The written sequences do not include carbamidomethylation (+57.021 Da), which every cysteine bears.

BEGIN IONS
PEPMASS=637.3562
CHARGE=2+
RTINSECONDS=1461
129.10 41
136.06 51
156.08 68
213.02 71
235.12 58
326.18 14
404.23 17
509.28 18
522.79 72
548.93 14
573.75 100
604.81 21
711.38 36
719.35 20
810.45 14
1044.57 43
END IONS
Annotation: 156.08 y1 +H; 326.18 y3 +IG; 711.38 y7; 810.45 y8 +V; 1044.57 y10 +PH; 522.79 y10²⁺
ID: TKPHVNIGTIGH - 0.90
PTMs: none
Mass error: +3.1 ppm
Matched intensity: 38%
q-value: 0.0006
Protein: Elongation factor Tu (tuf1, Q2YM08)
Residues: 9-20
Observed mass: 1272.698 Da
Termini: one end was not made by the enzyme
Stretches of unproven order: T1-K2, P3-H4, N6-T9, I10-G11

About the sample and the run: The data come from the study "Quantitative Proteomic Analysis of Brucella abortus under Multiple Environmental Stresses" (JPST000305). The material is from Brucella abortus. Experimental condition: strain: 104-M; material: cells. Digestion: trypsin. Recorded on Q Exactive.